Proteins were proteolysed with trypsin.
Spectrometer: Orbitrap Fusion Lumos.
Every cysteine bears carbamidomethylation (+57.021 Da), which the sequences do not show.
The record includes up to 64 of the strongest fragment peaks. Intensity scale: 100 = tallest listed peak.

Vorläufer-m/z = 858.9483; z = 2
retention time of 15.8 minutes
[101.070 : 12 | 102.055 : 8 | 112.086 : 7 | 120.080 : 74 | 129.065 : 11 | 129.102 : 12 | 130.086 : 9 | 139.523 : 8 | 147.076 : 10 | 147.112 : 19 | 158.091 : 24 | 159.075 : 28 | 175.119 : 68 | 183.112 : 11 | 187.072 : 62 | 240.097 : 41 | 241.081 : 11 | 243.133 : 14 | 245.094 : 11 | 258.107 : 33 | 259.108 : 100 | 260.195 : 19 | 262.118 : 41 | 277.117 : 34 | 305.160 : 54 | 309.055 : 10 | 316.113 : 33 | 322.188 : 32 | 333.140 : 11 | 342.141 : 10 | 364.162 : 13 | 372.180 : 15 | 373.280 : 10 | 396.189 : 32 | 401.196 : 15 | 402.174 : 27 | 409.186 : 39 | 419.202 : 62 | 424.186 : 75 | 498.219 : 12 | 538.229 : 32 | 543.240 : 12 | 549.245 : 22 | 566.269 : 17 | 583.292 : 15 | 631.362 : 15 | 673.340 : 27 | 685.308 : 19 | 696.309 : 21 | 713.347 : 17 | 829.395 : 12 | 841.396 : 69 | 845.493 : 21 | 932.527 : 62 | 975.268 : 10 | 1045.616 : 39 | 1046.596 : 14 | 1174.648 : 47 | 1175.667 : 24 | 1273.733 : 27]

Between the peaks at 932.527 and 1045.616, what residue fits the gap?
The difference is 113.089, which corresponds to leucine or isoleucine (L/I), residue mass 113.084.

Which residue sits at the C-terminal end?
That is lysine (K).

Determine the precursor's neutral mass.
It is 1715.882 Da, since (m/z − 1.00728) × 2 gives that value.

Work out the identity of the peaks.
y1 +K (147.112), y2 +I (260.195), y3 +L (373.280), y5 +EE (631.362), y7 +TI (845.493), y8 +S (932.527), y9 +L (1045.616), y10 +E (1174.648), y11 +V (1273.733), b2 +GE (187.072), b3 +E (316.113), b5 +QV (543.240), y1-H2O (129.102), y1-NH3 (130.086), a2 (159.075), immonium Q (101.070), immonium E (102.055)

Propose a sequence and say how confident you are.
GEEQVELSTIEELIK, 99%

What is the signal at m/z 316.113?
m/z 316.113 is due to b3, that is, the first 3 residues (GEE), charge 1+.

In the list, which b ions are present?
b2, b3 and b5.